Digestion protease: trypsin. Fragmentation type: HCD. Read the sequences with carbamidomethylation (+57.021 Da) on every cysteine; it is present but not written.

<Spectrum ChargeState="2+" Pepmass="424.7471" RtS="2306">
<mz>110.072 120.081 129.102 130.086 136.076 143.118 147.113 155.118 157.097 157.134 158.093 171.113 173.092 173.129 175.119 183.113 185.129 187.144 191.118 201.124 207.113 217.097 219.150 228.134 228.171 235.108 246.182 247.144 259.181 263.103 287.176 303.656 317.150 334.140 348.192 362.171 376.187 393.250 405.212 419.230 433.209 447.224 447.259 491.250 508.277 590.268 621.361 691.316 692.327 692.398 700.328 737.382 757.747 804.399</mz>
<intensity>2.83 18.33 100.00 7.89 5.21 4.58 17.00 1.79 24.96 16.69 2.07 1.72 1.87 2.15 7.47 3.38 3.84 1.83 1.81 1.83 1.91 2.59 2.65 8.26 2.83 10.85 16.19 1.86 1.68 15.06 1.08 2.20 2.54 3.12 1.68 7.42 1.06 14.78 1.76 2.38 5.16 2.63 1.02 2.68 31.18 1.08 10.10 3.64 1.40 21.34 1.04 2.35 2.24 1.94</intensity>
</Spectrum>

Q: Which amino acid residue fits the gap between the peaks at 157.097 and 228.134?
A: Observed difference: 71.037. Matching residue: alanine (A). Residue mass: 71.037.

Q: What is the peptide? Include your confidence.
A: GVAIN[Deamidated]FVK
Certainty: 99%
Alternative assignments: none

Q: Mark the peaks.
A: 120.081 immonium F | 129.102 a(2) | 130.086 y(1)-NH3 | 143.118 VA-CO internal | 147.113 y(1) | 157.097 b(2) | 157.134 AI-CO internal | 171.113 VA internal | 185.129 AI internal | 219.150 FV-CO internal | 228.134 b(3) | 228.171 y(2)-H2O | 235.108 N[Deamidated]F-CO internal | 246.182 y(2) | 247.144 FV internal | 263.103 N[Deamidated]F internal | 362.171 N[Deamidated]FV internal | 376.187 IN[Deamidated]F internal | 393.250 y(3) | 447.224 AIN[Deamidated]F internal | 491.250 y(4)-NH3 | 508.277 y(4) | 621.361 y(5) | 692.398 y(6)

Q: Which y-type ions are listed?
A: y1, y2, y3, y4, y5 and y6.

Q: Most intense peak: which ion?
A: You are looking at a(2) at m/z 129.102, which corresponds to the first 2 residues (GV), charge 1+, minus CO.

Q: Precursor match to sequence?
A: The calculated m/z is 424.7475, so the error is -0.8 ppm.

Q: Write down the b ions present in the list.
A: b2 and b3.